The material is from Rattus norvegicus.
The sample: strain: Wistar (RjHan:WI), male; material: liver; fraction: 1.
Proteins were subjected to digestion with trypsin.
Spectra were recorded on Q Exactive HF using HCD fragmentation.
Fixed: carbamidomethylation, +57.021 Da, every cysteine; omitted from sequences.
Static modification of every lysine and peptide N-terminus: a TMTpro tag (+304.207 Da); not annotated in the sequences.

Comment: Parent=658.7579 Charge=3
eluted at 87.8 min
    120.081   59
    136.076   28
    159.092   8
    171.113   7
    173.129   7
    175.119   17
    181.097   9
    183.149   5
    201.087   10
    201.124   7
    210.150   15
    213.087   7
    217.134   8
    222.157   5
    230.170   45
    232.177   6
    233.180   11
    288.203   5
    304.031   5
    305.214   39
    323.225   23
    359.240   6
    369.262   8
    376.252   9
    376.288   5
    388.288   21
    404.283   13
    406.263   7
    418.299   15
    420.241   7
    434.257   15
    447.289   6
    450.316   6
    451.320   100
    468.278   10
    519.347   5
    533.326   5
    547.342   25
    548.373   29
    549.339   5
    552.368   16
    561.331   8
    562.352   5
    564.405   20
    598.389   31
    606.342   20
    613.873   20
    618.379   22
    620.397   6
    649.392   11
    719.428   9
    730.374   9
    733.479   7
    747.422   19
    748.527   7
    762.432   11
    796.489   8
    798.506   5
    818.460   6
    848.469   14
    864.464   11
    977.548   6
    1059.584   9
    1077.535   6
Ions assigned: 120.081 imm F | 305.214 intact tag | 369.262 b1++ | 451.320 y1 | 564.405 y2 | 613.873 b5++ | 649.392 b6++ | 748.527 y4
Suggested sequence: KINFDALLK
Chance of being right: 99%
Bond coverage: 5 of 8
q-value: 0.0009
Neutral mass: 1973.252 Da
Order not fixed by the main ion series: I2-D5